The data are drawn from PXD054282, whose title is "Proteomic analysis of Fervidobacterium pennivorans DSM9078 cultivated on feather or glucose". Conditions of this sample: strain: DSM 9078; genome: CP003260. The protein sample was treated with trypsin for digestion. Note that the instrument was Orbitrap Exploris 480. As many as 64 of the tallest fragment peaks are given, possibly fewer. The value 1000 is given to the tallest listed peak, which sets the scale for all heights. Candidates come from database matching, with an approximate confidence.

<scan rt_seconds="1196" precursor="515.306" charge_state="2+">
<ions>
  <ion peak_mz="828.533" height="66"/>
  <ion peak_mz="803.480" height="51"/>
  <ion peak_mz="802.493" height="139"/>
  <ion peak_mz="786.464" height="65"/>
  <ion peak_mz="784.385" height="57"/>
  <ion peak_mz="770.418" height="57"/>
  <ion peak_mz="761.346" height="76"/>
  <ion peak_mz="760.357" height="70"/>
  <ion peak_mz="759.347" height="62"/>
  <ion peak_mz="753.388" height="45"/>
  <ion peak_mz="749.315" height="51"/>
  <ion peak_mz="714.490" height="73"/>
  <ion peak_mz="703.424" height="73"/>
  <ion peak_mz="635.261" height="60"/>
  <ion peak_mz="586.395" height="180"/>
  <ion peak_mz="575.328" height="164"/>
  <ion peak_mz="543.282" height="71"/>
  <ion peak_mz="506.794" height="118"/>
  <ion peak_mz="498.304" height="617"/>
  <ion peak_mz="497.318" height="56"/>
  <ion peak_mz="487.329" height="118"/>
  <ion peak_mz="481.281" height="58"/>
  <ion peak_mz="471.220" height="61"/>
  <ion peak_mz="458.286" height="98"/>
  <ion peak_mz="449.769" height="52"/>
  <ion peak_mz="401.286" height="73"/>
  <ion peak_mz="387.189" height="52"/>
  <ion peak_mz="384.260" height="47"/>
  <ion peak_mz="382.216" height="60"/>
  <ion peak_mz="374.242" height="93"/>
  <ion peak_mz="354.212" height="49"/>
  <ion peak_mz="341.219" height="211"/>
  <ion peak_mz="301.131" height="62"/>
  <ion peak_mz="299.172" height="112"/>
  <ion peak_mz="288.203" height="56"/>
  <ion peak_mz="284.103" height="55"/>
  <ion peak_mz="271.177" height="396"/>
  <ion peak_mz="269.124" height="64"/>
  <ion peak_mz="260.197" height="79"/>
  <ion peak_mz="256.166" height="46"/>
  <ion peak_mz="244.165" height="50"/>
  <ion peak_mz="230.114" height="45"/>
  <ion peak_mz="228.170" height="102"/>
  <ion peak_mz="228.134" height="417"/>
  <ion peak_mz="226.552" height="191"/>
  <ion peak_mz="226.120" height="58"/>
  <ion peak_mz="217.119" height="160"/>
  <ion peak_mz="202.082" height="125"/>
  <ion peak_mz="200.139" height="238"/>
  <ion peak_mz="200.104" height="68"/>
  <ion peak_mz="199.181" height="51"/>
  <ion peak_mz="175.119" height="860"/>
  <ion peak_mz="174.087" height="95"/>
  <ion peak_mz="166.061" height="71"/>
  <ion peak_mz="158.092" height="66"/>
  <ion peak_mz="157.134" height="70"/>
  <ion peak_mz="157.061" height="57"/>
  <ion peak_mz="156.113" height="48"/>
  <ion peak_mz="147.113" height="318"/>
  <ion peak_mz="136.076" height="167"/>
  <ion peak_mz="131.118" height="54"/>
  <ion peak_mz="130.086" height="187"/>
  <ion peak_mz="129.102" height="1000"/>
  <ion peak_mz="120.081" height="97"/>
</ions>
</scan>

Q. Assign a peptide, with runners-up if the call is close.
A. NSNKVINIK (99%)

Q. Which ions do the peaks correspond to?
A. {"y1-H2O": 129.102, "y1-NH3": 130.086, "y1": 147.113, "a2": 174.087, "b2": 202.082, "y4++": 244.165, "y2": 260.197, "internal-INI": 341.219, "y3": 374.242, "y8-NH3++": 449.769, "y8++": 458.286, "y4": 487.329, "p-NH3++": 506.794, "b5": 543.282, "y5": 586.395, "y6": 714.490, "b7-NH3": 753.388, "b7": 770.418, "y7": 828.533}